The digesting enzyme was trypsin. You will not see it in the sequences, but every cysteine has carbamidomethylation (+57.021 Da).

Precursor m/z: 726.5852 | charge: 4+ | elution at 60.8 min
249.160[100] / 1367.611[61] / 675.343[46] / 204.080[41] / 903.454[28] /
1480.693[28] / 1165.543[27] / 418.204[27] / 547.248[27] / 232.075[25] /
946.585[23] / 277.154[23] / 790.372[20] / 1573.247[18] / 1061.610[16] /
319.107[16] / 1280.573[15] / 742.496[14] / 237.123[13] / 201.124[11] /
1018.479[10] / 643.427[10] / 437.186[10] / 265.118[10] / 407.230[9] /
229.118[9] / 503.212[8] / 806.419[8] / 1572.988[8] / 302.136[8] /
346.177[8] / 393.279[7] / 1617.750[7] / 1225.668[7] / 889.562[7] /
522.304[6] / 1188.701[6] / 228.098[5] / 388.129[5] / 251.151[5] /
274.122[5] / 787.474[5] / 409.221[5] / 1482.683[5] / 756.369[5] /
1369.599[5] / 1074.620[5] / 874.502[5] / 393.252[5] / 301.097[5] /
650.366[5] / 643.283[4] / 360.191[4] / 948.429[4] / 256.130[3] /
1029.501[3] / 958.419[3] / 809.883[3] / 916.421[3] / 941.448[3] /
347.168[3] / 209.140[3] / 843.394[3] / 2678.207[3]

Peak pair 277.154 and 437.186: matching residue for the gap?
Taking the difference yields 160.032, in agreement with cysteine (C) with carbamidomethylation, residue mass 160.031.

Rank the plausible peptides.
YLCASSVDLYNHLSDFDLDKEAGDR
Probability: 0.99

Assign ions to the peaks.
249.160: a2 | 1367.611: y12 | 675.343: y6 | 204.080: int. CA-CO | 903.454: y8 | 1480.693: y13 | 1165.543: y10 | 418.204: y4 | 547.248: y5 | 232.075: int. CA | 277.154: b2 | 790.372: y7 | 319.107: int. CAS | 1280.573: y11 | 201.124: int. LS | 1018.479: y9 | 437.186: b3 | 265.118: y5-H2O 2+ | 229.118: int. DL | 302.136: int. SVD | 1617.750: y14 | 251.151: int. HL | 274.122: int. LC | 301.097: int. CAS-H2O | 347.168: y3

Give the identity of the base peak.
The peak at m/z 249.160 belongs to a2, i.e. the first 2 residues (YL), charge 1+, minus CO.

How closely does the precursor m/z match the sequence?
Computed m/z 726.5843, giving +1.3 ppm error.

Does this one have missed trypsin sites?
The count is 1, after K20.